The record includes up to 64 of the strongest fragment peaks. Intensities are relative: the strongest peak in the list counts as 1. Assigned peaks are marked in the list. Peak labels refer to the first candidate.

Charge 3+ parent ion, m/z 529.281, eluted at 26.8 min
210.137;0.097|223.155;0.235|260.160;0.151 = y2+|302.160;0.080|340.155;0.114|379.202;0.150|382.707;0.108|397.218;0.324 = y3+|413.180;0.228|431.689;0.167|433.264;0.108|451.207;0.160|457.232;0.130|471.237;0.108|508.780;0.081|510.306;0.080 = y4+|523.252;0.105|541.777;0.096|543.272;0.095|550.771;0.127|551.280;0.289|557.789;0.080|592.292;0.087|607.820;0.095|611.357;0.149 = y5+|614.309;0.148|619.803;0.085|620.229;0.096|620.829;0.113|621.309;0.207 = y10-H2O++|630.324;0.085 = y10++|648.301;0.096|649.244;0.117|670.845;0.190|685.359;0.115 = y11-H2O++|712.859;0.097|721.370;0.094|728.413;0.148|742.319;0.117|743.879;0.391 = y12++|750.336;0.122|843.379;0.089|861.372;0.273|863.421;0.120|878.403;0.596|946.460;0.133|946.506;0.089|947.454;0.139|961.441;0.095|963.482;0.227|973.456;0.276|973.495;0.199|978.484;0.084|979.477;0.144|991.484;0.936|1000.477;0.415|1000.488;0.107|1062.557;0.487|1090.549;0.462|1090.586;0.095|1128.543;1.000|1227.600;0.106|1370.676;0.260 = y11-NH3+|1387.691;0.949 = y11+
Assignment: VVQEDRFTTIHIQ (prob. 0.99)
Molecular formula: C70H112N20O22; Explained intensity: 21%; Bond coverage: 7 of 12; Taxon: Escherichia coli; Measured neutral mass: 1584.821 Da; Order not shown by the fragments: E4-T8, I12-Q13

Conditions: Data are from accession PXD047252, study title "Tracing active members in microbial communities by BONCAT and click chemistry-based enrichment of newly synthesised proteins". The study covers Saccharomyces cerevisiae and Escherichia coli str. K-12 substr. W3110. Experimental condition: extract: newly synthesised protein eluate (amino acid-blocked streptavidin beads). Proteins were proteolysed with trypsin. The instrument was Bruker Daltonics timsTOF series.